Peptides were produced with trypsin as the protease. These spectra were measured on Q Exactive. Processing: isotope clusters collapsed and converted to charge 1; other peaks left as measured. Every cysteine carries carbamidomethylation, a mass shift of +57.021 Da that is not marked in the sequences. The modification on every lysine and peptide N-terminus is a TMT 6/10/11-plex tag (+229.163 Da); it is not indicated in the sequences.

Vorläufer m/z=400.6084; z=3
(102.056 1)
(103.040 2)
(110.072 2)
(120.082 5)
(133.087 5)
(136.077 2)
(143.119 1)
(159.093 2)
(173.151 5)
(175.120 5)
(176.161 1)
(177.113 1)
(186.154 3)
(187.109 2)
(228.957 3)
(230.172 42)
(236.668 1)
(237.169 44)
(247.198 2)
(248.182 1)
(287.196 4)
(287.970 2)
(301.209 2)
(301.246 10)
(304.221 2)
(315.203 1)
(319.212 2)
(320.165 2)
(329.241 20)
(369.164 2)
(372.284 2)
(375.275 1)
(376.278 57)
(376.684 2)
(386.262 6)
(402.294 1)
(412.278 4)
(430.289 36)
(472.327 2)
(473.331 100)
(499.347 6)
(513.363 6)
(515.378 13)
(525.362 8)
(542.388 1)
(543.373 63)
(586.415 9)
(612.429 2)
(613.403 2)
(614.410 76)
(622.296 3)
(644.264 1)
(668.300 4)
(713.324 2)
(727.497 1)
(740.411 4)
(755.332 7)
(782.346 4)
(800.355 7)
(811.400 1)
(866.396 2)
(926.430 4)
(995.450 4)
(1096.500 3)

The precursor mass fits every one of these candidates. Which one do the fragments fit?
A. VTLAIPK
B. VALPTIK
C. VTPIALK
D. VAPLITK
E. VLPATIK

A, that is, VTLAIPK. For the b and y ions, the match counts are 9 for A, 3 for B, 3 for C, 2 for D and 2 for E.

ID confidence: confident, 99%
Peak annotations: 473.33 [y2], 614.41 [b4], 543.37 [b3], 376.28 [y1], 237.17 [y2²⁺], 230.17 [cleaved tag], 430.29 [b2], 329.24 [b1], 515.38 [a3], 301.25 [a1], 586.42 [y3], 525.36 [b3-H2O], 412.28 [b2-H2O], 727.50 [b5], 402.29 [a2]